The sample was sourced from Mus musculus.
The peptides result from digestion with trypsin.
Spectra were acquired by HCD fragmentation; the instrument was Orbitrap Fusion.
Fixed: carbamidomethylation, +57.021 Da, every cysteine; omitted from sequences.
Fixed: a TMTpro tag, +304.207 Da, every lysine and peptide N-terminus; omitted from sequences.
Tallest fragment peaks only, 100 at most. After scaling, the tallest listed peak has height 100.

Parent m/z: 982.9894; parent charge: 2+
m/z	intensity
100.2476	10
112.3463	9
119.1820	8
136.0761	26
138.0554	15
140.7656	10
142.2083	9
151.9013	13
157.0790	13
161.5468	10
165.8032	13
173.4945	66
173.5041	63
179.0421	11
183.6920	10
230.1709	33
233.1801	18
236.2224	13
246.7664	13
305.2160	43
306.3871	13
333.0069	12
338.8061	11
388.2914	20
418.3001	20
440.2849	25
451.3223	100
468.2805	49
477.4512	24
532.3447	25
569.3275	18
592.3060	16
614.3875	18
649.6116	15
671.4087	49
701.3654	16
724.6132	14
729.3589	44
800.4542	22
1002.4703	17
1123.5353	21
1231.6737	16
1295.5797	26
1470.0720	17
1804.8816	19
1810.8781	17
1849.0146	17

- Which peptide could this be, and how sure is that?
  YTCICYEGYK
ID confidence: 99%

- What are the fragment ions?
  136.08 Y immonium
305.22 tag ion
440.28 a1
451.32 y1
468.28 b1
569.33 b2
614.39 y2
671.41 y3
701.37 a3
729.36 b3
800.45 y4
1002.47 b5

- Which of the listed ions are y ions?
  y1, y2, y3 and y4.